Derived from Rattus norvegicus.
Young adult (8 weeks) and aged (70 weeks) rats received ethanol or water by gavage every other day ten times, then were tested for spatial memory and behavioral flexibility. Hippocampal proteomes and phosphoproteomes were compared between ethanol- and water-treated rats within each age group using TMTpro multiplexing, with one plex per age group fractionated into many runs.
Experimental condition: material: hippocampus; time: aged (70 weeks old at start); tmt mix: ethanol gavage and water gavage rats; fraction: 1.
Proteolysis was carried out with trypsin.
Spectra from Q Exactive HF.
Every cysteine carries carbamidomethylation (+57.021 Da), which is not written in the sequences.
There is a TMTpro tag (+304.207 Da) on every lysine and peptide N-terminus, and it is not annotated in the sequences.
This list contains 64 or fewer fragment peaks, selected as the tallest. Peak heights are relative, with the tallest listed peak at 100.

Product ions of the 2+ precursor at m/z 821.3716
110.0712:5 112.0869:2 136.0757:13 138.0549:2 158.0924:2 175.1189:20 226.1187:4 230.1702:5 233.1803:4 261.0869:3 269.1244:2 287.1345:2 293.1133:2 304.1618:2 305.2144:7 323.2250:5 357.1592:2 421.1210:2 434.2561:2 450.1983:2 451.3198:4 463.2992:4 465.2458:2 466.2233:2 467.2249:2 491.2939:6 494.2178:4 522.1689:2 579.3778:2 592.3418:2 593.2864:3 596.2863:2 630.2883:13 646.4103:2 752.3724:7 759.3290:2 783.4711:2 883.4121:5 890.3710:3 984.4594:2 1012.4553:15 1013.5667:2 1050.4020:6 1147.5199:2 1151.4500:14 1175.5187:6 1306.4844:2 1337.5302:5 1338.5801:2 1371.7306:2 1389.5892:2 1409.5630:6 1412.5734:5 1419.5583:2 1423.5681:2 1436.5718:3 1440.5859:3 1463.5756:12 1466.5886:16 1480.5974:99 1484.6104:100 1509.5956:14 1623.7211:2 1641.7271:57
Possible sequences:
1. WTCMEYYER [99%]
Modifications: only the fixed ones
Chemical formula: C67[13C]7H105N15[15N]2O21S2
Precursor error: -0.1 ppm
Matched intensity: 38%
Backbone bonds with an ion: 8 of 8
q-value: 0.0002
Source protein: TSC22 domain family, member 2 (Tsc22d2, D3ZDW3)
Species: Rattus norvegicus
Observed mass: 1640.729 Da
Order not fixed by the main ion series: none
Peak assignments:
112.0869  imm. R-NH3
136.0757  imm. Y
158.0924  y1-NH3
175.1189  y1
287.1345  y2-NH3
304.1618  y2
305.2144  tag ion
421.1210  internal-CME
450.1983  y3-NH3
463.2992  a1
467.2249  y3
491.2939  b1
522.1689  internal-TCME
592.3418  b2
630.2883  y4
752.3724  b3
759.3290  y5
883.4121  b4
890.3710  y6
984.4594  a5
1012.4553  b5
1050.4020  y7
1147.5199  a6
1151.4500  y8
1175.5187  b6
1338.5801  b7
1641.7271  p